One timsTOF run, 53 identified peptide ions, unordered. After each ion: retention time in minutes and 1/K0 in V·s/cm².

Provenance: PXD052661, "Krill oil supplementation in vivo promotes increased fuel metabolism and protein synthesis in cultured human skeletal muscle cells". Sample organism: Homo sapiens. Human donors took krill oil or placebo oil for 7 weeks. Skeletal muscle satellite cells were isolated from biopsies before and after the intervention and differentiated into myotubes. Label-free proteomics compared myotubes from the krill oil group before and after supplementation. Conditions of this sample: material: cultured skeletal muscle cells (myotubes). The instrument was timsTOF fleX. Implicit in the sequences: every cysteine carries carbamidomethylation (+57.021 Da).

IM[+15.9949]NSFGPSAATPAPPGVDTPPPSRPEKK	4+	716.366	21.6	0.871
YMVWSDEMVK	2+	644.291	29.9	0.874
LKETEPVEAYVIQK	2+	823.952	21.8	0.982
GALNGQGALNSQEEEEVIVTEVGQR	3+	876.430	35.4	0.992
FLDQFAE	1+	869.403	32.3	1.238
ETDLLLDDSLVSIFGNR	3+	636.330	57.6	0.862
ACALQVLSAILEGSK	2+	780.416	56.4	0.950
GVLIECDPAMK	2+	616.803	23.4	0.859
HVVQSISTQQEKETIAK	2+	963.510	11.2	1.130
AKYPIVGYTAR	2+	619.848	16.9	0.873
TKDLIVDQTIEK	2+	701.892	18.3	0.902
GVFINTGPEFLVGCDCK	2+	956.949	41.1	1.030
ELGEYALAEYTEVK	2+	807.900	33.4	0.971
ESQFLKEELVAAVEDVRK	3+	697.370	36.3	0.883
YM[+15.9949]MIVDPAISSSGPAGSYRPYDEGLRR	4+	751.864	30.7	0.908
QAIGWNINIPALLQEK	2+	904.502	53.9	1.037
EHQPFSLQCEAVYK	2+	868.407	22.8	0.969
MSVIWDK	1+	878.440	23.3	1.250
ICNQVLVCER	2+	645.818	16.8	0.856
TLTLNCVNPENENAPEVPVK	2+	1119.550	31.0	1.121
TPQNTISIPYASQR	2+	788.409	25.2	0.941
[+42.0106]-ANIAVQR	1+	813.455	17.7	1.199
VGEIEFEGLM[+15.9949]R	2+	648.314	28.8	0.859
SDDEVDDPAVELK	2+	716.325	22.2	0.892
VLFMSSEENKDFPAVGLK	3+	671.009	35.9	0.856
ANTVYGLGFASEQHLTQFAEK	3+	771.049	34.9	0.861
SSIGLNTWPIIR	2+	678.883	41.0	0.892
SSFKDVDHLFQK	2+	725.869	22.9	0.936
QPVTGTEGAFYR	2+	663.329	18.0	0.862
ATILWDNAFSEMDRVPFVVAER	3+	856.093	54.2	0.896
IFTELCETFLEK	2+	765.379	40.7	0.955
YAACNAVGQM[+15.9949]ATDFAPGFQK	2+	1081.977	28.6	1.095
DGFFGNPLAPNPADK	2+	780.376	37.4	0.965
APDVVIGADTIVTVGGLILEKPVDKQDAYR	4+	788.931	52.6	0.923
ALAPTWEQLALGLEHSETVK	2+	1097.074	45.7	1.173
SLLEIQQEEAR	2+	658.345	23.3	0.892
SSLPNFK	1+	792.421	16.5	1.178
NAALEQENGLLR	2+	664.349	21.7	0.887
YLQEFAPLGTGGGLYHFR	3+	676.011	38.4	0.909
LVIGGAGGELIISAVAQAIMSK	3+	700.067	63.5	0.910
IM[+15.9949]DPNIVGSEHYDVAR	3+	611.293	21.3	0.858
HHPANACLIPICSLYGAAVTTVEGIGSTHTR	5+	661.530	49.0	0.879
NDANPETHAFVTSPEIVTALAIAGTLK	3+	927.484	54.7	0.932
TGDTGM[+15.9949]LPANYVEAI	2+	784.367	38.8	0.933
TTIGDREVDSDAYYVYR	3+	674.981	23.5	0.864
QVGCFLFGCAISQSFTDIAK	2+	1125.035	54.1	1.149
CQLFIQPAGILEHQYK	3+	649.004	35.9	0.885
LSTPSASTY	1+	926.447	18.5	1.255
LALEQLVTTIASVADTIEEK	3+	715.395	65.4	0.904
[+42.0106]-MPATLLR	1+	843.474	43.5	1.216
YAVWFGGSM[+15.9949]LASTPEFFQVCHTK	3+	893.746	46.8	0.966
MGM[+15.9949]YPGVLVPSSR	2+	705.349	26.7	0.902
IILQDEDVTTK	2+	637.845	20.3	0.861